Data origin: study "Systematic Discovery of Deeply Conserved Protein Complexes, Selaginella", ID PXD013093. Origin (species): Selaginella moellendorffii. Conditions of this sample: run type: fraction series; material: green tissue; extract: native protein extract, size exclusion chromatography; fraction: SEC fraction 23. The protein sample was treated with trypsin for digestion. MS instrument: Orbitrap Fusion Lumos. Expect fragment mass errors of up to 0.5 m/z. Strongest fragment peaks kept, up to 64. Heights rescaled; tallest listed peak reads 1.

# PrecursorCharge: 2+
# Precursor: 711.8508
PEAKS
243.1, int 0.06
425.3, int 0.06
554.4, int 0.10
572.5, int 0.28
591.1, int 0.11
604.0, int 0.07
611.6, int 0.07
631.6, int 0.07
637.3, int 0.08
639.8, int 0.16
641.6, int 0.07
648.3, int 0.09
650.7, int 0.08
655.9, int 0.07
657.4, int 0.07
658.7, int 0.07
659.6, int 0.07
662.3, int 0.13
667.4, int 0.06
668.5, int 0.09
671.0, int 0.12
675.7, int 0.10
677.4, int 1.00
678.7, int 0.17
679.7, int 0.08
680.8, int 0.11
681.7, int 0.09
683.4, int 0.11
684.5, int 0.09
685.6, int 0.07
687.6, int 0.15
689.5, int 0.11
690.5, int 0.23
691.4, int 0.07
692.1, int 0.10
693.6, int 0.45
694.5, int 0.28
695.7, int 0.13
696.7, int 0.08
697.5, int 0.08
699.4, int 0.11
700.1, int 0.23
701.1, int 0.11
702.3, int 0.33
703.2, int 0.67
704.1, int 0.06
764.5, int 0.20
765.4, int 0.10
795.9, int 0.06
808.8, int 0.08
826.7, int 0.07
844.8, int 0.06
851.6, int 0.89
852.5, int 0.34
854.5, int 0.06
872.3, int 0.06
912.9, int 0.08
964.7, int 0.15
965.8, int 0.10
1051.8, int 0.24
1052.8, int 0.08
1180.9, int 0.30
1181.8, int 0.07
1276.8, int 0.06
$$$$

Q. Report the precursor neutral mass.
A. Mass (neutral) 1421.687 Da, computed as (m/z − 1.00728) × 2.

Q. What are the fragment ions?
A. y6 (677.4); y7 +S (764.5); y8 +S (851.6); y9 +L (964.7); y10 +S (1051.8); y11 +E (1180.9); y11++ (591.1); b5 (572.5); b12 (1276.8); b5-H2O (554.4); b6-H2O (641.6); a6 (631.6); precursor-H2O++ (703.2); y7 iso1 (765.4); y8 iso1 (852.5); y9 iso1 (965.8); y10 iso1 (1052.8); y11 iso1 (1181.8)

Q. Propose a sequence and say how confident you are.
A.
1) LEESLSSDSNLTK - confident

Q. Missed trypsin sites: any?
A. The peptide contains none.